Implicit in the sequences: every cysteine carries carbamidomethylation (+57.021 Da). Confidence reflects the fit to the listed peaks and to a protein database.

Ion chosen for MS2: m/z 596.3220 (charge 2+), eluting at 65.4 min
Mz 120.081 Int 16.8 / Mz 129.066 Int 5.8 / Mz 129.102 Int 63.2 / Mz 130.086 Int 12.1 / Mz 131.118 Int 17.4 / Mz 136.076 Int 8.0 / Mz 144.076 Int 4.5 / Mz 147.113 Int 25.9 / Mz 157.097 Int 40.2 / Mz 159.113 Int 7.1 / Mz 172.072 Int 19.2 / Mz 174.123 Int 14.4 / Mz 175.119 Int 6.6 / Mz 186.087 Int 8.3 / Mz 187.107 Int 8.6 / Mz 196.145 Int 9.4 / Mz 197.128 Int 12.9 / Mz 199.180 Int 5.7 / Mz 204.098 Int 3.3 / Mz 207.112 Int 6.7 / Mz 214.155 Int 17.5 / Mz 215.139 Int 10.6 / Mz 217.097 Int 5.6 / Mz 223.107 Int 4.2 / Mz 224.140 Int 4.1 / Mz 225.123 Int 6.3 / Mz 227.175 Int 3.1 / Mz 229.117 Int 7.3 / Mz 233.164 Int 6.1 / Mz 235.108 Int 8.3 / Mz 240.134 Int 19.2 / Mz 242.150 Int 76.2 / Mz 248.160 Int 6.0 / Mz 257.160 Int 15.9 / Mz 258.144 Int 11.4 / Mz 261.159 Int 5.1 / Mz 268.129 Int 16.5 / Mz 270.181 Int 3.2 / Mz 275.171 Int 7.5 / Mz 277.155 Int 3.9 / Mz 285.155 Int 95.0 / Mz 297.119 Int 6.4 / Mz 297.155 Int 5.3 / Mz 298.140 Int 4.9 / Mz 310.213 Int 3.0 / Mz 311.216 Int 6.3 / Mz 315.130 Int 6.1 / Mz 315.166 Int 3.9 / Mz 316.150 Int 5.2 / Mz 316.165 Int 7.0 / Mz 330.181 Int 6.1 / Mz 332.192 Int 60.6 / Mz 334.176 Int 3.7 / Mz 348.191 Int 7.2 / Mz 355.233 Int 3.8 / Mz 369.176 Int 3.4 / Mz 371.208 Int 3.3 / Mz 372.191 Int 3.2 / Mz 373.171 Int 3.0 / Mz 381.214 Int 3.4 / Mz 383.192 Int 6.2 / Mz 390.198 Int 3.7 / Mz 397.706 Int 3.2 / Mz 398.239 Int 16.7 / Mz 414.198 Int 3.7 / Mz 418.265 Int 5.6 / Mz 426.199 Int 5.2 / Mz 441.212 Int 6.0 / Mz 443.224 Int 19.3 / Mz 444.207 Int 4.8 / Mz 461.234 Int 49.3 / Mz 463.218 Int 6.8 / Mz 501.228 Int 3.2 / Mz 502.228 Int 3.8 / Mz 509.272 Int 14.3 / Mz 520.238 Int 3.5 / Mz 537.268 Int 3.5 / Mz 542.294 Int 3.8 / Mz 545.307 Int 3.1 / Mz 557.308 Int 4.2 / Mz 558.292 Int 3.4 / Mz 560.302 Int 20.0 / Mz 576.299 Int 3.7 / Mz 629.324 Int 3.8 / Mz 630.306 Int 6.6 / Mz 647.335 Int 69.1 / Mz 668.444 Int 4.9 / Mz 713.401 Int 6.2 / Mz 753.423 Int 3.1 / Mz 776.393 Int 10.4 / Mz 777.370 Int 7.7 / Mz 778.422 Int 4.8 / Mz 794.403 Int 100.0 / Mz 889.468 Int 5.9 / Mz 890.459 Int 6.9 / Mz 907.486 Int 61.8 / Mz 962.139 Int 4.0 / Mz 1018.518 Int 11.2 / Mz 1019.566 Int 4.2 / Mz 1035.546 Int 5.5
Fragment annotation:
mz,ion
147.113,y1
275.171,y2
332.192,y3
461.234,y4
560.302,y5
647.335,y6
794.403,y7
397.706,y7 2+
907.486,y8
1035.546,y9
157.097,b1
285.155,b2
398.239,b3
545.307,b4
130.086,y1-NH3
258.144,y2-NH3
315.166,y3-NH3
443.224,y4-H2O
444.207,y4-NH3
542.294,y5-H2O
629.324,y6-H2O
630.306,y6-NH3
776.393,y7-H2O
777.370,y7-NH3
889.468,y8-H2O
890.459,y8-NH3
1018.518,y9-NH3
509.272,y9-H2O 2+
268.129,b2-NH3
381.214,b3-NH3
713.401,b6-H2O
129.102,a1
257.160,a2
159.113,SV-CO internal
186.087,GQ internal
187.107,SV internal
207.112,FS-CO internal
214.155,QI-CO internal
217.097,FS-H2O internal
229.117,VE internal
233.164,IF-CO internal
235.108,FS internal
242.150,QI internal
261.159,IF internal
297.119,EGQ-H2O internal
298.140,SVE-H2O internal
315.130,EGQ internal
316.150,SVE internal
316.165,FSV-H2O internal
330.181,IFS-H2O internal
334.176,FSV internal
348.191,IFS internal
373.171,SVEG internal
414.198,VEGQ internal
463.218,FSVE internal
120.081,imm. F
Putative peptide: [Carbamyl]-LQIFSVEGQK
Assignment confidence: 99%
Monoisotopic mass: 1190.6295 Da
Error: -0.1 ppm
Matched intensity: 79%
Order not shown by the fragments: none

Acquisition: Derived from Homo sapiens. The sample: clinical group: histologically normal; time: adult; material: CD4+ T cells; extract: basic reversed-phase peptide fractionation; method: basic reversed-phase fractionation, LTQ Orbitrap Elite; fraction: 17. The proteins were cleaved with trypsin. Frag. method: HCD.